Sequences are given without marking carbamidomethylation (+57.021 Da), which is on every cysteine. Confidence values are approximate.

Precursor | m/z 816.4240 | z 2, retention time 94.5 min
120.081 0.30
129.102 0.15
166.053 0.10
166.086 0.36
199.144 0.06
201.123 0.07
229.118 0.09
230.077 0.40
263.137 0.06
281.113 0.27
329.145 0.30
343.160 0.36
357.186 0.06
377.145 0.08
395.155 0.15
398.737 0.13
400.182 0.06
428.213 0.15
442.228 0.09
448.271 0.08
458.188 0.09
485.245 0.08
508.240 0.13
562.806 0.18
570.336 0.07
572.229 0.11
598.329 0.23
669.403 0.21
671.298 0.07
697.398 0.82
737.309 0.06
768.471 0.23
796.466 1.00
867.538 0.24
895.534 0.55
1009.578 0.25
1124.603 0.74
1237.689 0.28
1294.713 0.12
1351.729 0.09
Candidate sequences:
1) AERGALVVVNDLGGDF (firm)
Modifications: none; Molecular formula: C71H114N20O24; Calculated monoisotopic mass: 1630.8315 Da; Error: +1.2 ppm; Share of listed intensity explained: 94%; Backbone bonds with an ion: 12 of 15; From protein: Peroxisomal multifunctional enzyme type 2 (HSD17B4, P51659); Protein's organism: Homo sapiens; Neutral mass: 1630.833 Da; Residues whose order the peaks leave open: A1-R3, G4-A5
Labelled peaks:
mz,ion
120.081,immonium F
166.086,y1
199.144,internal VV
201.123,internal DL-CO
229.118,internal DL
230.077,internal ND
281.113,y2
329.145,internal VND
343.160,internal NDL
357.186,b3
377.145,y4-H2O
395.155,y4
398.737,b8^2
400.182,internal NDLG
428.213,internal VVND
442.228,internal VNDL
448.271,b9^2
485.245,b5
508.240,y5
562.806,b11^2
570.336,a6
598.329,b6
669.403,a7
697.398,b7
737.309,y7
768.471,a8
796.466,b8
867.538,a9
895.534,b9
1009.578,b10
1124.603,b11
1237.689,b12
1294.713,b13
1351.729,b14

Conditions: The material is from Homo sapiens. Sample details: material: prefrontal cortex, sarkosyl-insoluble filament extract; clinical group: FTLD-TDP type C; extract: sarkosyl-insoluble, chymotrypsin digest; fraction: 4. Cleavage enzyme: chymotrypsin. These are HCD spectra acquired on Q Exactive Plus.